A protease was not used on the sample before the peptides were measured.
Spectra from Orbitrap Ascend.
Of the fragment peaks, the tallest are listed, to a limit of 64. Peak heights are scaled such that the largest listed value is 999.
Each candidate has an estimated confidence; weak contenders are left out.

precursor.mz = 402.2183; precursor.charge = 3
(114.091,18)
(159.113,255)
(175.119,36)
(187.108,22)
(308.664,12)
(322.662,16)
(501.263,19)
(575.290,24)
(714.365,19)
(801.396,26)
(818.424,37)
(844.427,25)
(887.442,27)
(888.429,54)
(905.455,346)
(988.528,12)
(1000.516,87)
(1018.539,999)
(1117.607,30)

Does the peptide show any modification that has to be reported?
No, there is none to report.

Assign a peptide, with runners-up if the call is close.
SVISSRNTGQR
Conf.: 0.99
Not ruled out: none close

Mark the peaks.
1018.539 y9; 905.455 y8; 159.113 a2; 888.429 y8-NH3; 818.424 y7; 175.119 y1; 1117.607 y10; 887.442 y8-H2O; 801.396 y7-NH3; 575.290 y5; 187.108 b2; 714.365 y6-NH3; 501.263 y9-NH3(2+)

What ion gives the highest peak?
m/z 1018.539 corresponds to y9, i.e. the last 9 residues (ISSRNTGQR), charge 1+.